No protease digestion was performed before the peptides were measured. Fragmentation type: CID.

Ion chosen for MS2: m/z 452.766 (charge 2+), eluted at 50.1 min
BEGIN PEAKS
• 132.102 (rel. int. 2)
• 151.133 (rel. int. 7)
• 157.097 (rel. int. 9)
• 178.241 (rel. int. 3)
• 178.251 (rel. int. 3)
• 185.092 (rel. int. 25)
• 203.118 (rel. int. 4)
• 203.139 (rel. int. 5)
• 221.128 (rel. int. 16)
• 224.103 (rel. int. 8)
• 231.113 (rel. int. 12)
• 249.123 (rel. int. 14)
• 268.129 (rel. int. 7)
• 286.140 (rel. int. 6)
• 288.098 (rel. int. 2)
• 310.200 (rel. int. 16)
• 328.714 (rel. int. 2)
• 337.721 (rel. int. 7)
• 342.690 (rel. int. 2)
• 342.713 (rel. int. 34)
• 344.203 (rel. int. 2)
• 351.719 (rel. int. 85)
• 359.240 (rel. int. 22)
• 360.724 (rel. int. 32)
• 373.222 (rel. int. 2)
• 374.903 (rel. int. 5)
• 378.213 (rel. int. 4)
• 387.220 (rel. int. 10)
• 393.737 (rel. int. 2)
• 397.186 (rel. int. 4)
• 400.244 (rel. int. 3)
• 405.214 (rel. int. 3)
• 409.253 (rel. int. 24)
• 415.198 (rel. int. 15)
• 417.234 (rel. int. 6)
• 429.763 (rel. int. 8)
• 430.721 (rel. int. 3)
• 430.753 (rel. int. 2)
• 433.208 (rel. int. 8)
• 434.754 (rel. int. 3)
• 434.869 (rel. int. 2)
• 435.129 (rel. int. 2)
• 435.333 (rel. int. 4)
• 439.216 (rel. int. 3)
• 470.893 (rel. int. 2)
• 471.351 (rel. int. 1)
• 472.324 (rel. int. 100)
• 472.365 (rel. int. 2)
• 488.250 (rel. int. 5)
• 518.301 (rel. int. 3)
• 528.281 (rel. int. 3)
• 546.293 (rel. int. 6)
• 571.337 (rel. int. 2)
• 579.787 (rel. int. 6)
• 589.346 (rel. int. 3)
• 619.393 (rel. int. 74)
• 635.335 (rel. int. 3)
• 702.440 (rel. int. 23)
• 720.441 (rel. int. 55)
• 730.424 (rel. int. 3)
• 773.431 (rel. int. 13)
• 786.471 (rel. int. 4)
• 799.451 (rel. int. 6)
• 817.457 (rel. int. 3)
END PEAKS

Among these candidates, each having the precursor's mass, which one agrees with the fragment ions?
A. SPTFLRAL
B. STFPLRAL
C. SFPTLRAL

A (SPTFLRAL).

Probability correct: 99%
Peak identities:
- 472.324: y_4
- 351.719: y_6-18(2+)
- 619.393: y_5
- 720.441: y_6
- 360.724: y_6(2+)
- 185.092: b_2
- 409.253: y_7(2+)
- 359.240: y_3
- 310.200: y_5(2+)
- 221.128: int. TF-28
- 415.198: b_4-18
- 249.123: int. TF
- 773.431: b_7
- 231.113: int. TF-18
- 387.220: b_7(2+)
- 157.097: a_2
- 433.208: b_4
- 268.129: b_3-18
- 546.293: b_5
- 286.140: b_3
- 203.139: y_2
- 378.213: b_7-18(2+)
- 400.244: y_7-18(2+)
- 518.301: a_5
- 405.214: a_4
- 528.281: b_5-18
- 132.102: y_1